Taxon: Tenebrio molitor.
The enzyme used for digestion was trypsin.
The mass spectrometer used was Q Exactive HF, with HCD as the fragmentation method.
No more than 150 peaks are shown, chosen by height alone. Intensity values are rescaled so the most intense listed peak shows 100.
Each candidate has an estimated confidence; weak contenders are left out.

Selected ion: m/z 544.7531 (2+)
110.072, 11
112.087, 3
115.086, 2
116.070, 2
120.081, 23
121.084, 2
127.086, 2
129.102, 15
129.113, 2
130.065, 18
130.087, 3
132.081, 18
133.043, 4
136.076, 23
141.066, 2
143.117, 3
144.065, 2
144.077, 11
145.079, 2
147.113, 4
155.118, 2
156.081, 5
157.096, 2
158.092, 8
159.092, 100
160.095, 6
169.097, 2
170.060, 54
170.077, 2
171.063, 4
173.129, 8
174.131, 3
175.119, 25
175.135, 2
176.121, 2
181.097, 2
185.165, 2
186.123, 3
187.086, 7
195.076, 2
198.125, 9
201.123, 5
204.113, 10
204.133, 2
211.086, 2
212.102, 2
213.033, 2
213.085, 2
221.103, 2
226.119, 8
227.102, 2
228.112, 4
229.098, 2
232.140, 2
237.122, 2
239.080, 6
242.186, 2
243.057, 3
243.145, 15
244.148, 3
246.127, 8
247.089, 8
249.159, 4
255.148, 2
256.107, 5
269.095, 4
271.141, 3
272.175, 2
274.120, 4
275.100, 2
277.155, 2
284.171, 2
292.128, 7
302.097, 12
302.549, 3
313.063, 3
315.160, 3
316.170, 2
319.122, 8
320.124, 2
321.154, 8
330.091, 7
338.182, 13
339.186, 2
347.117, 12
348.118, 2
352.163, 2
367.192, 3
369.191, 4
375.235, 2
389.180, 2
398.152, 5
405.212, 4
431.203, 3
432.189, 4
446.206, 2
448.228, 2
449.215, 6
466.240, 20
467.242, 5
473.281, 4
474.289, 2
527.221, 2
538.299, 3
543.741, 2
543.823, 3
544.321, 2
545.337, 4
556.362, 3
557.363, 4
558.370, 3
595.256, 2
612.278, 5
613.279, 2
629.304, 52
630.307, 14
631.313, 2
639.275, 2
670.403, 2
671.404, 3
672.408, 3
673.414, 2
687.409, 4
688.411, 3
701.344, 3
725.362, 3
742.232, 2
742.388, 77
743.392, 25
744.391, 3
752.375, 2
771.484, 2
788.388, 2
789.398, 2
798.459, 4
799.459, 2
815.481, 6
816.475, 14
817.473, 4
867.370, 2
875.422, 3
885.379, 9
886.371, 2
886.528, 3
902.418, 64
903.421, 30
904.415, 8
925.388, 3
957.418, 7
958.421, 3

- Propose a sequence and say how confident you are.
  1) WC[Carbamidomethyl]LYQYR	almost certain, 99%

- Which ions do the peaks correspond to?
  y1 at 175.119; y2 at 338.182; y3 at 466.240; y4 at 629.304; y5 at 742.388; y6 at 902.418; b2 at 347.117; y1-NH3 at 158.092; y2-NH3 at 321.154; y3-H2O at 448.228; y3-NH3 at 449.215; y4-NH3 at 612.278; y5-NH3 at 725.362; a2 at 319.122; C[Carbamidomethyl]L-CO internal at 246.127; LY-CO internal at 249.159; C[Carbamidomethyl]L internal at 274.120; LY internal at 277.155; YQ internal at 292.128; LYQ internal at 405.212; Imm-R-NH3 at 112.087; Imm-R at 129.113; Imm-C(cam) at 133.043; Imm-Y at 136.076; Imm-W at 159.092; Imm-W isotope at 160.095; y1 isotope at 176.121; a2 isotope at 320.124; y2 isotope at 339.186; b2 isotope at 348.118; y3 isotope at 467.242; y4-NH3 isotope at 613.279; y4 isotope at 630.307; y4 2nd isotope at 631.313; y5 isotope at 743.392; y5 2nd isotope at 744.391; y6 isotope at 903.421

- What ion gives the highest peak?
  At m/z 159.092 the ion is Imm-W, which denotes the immonium ion of tryptophan.

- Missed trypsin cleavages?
  None were missed.